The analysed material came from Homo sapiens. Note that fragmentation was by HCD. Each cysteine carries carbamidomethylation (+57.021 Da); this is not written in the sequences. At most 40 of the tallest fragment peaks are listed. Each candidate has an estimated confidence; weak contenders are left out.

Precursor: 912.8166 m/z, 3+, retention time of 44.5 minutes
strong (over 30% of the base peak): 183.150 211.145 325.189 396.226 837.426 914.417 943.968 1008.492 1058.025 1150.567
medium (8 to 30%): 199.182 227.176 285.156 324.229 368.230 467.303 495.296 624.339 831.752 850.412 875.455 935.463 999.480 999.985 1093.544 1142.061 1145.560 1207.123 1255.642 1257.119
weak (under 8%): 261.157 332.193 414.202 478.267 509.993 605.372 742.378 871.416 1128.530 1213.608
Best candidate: LLPINAVEPTSSQQIPNRETSEANK
Chance of being right: 90%
Modified residues: none | Formula: C116H194N34O42 | Calculated mass: 2735.4090 Da | Precursor error: +6.9 ppm | Bonds covered: 10 of 24 | From protein: Probable methyltransferase-like protein 25 (METTL25, Q8N6Q8) | Residues the ladder does not order: P9-I15, P16-E22, N24-K25
Labelled peaks: 183.150 is internal LP-28, 199.182 is a2, 211.145 is internal LP, 227.176 is b2, 261.157 is y2, 285.156 is internal NAV, 324.229 is b3, 325.189 is internal PIN, 332.193 is y3, 396.226 is internal PINA, 414.202 is internal NAVE, 495.296 is internal PINAV, 605.372 is b6-17, 624.339 is internal PINAVE, 837.426 is y23^3+, 935.463 is y17-17^2+, 943.968 is y17^2+, 999.480 is y18-18^2+, 999.985 is y18-17^2+, 1008.492 is y18^2+, 1058.025 is y19^2+, 1093.544 is y20^2+, 1128.530 is y10-17, 1142.061 is y21-17^2+, 1145.560 is y10, 1150.567 is y21^2+, 1255.642 is y23^2+